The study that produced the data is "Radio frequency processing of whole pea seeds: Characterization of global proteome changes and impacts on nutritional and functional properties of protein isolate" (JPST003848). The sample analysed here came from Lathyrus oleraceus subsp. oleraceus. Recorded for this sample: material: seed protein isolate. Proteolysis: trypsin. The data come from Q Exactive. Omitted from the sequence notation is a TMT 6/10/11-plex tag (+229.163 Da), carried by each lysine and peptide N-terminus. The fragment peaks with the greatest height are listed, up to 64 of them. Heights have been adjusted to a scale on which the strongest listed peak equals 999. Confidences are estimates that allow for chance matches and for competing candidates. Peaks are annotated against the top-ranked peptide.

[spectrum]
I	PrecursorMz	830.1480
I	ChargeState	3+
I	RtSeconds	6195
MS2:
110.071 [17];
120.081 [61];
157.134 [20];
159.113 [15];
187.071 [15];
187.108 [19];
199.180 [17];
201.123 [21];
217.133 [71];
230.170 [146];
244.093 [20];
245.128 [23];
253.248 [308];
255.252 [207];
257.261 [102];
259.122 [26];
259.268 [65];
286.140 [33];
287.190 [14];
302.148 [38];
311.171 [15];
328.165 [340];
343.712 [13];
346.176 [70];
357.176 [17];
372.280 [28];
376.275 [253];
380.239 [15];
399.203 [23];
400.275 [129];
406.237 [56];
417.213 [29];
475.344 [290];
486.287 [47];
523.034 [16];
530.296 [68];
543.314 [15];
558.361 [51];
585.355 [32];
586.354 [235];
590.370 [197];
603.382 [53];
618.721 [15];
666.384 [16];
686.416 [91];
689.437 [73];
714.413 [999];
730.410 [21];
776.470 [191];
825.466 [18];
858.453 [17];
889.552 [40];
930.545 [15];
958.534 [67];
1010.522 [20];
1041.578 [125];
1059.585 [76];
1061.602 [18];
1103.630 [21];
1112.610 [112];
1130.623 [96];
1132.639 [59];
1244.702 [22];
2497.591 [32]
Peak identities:
y1 +K: 376.275
y2 +V: 475.344
y3 +D: 590.370
y4 +V: 689.437
y5 +S: 776.470
y6 +I: 889.552
y9 +GDA: 1132.639
b1 +G: 287.190
b2 +L: 400.275
b3 +W: 586.354
b4 +Q: 714.413
b6 +PF: 958.534
b7 +T: 1059.585
b8 +A: 1130.623
b7-H2O: 1041.578
b8-H2O: 1112.610
a2: 372.280
a3: 558.361
a4: 686.416
a6: 930.545
internal SV-CO: 159.113
internal DA: 187.071
internal SV: 187.108
internal IS: 201.123
internal PF-CO: 217.133
internal GDA: 244.093
internal PF: 245.128
internal LGD: 286.140
internal PFT-H2O: 328.165
internal PFT: 346.176
internal LGDA: 357.176
internal PFTA: 417.213
internal PFTAL: 530.296
imm. F: 120.081
tag ion: 230.170
Best candidate: GLWQPFTALLGDAISVDVK
Reliability: 99%
Formula: C111[13C]8H188N24[15N]2O31
Calculated mass: 2487.4143 Da
Precursor error: +3.2 ppm
Share of listed intensity explained: 76%
Bonds covered: 14 of 18
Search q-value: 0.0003
Source protein: ATP synthase subunit gamma, mitochondrial (KIW84_040333, A0A9D4X9X4)
Position in protein: 88-106
Measured neutral mass: 2487.422 Da
Residues the ladder does not order: P5-F6, G11-A13